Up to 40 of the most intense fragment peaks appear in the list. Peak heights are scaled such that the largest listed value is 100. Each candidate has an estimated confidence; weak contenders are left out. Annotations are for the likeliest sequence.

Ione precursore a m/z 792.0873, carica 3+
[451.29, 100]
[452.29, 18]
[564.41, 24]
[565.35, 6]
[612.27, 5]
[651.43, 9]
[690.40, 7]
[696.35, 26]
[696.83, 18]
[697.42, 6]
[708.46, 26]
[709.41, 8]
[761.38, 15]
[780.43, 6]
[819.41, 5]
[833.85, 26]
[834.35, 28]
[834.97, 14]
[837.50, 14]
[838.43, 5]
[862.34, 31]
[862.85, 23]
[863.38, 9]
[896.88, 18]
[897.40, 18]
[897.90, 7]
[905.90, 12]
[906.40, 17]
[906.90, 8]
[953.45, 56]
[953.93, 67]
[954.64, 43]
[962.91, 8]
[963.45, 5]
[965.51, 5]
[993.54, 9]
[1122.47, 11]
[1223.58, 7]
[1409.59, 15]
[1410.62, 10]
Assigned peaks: y1 451.29 | y1+i 452.29 | y2 564.41 | y2+i 565.35 | b8²⁺ 612.27 | y3 651.43 | y4-H2O 690.40 | b9-H2O²⁺ 696.35 | y4 708.46 | y4+i 709.41 | b4 761.38 | y5-H2O 819.41 | b11²⁺ 834.35 | y5 837.50 | y5+i 838.43 | b12²⁺ 862.85 | b13-H2O²⁺ 896.88 | b13²⁺ 905.90 | b14-H2O²⁺ 953.93 | b14²⁺ 962.91 | y6 965.51 | b6 993.54 | b7 1122.47 | b8 1223.58 | b9 1409.59 | b9+i 1410.62
Candidate: [TMTpro]-EEVVTMETWQEGSLK[TMTpro]
ID confidence: near certain, 99%
Precursor error: +0.7 ppm
Share of listed intensity explained: 65%
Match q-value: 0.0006
Order not shown by the fragments: E1-V4, T5-M6

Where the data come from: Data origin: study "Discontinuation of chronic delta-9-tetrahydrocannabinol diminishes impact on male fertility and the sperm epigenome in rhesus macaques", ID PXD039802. Sample origin: Macaca mulatta. Sample conditions: run type: fraction series; material: seminal fluid; mixed conditions: pre-THC, moderate THC, heavy THC and post-discontinuation samples plus pooled reference. Protein digestion was performed with trypsin. Tandem mass spectra were obtained on Orbitrap Fusion. Fragment masses are of low resolution, good to about 0.5 m/z.